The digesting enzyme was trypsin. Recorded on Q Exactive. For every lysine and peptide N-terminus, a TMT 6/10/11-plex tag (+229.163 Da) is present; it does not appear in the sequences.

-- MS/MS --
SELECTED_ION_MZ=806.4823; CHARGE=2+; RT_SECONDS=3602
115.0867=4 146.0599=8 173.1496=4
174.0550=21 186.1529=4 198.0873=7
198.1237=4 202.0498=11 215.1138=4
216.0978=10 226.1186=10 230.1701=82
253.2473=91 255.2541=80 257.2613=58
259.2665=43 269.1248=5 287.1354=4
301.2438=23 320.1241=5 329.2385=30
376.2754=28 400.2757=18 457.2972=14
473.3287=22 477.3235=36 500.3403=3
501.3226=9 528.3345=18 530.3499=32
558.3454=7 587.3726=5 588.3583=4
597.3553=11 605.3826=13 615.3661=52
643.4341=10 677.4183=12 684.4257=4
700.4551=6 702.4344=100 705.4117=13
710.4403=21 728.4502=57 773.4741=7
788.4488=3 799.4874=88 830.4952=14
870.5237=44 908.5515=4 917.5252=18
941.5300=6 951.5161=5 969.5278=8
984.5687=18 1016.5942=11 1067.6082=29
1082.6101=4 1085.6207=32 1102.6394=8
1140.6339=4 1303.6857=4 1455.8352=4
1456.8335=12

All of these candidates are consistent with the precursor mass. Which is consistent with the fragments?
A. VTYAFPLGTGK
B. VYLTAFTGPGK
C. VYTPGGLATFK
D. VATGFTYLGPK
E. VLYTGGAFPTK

Option D, VATGFTYLGPK. b and y ions that find a matching peak: 2 for A, 6 for B, 3 for C, 11 for D and 4 for E.

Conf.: 0.99
What each peak is:
m/z 376.2754: y1
m/z 473.3287: y2
m/z 530.3499: y3
m/z 643.4341: y4
m/z 329.2385: b1
m/z 400.2757: b2
m/z 501.3226: b3
m/z 558.3454: b4
m/z 705.4117: b5
m/z 969.5278: b7
m/z 1082.6101: b8
m/z 788.4488: b6-H2O
m/z 951.5161: b7-H2O
m/z 301.2438: a1
m/z 677.4183: a5
m/z 941.5300: a7
m/z 230.1701: intact tag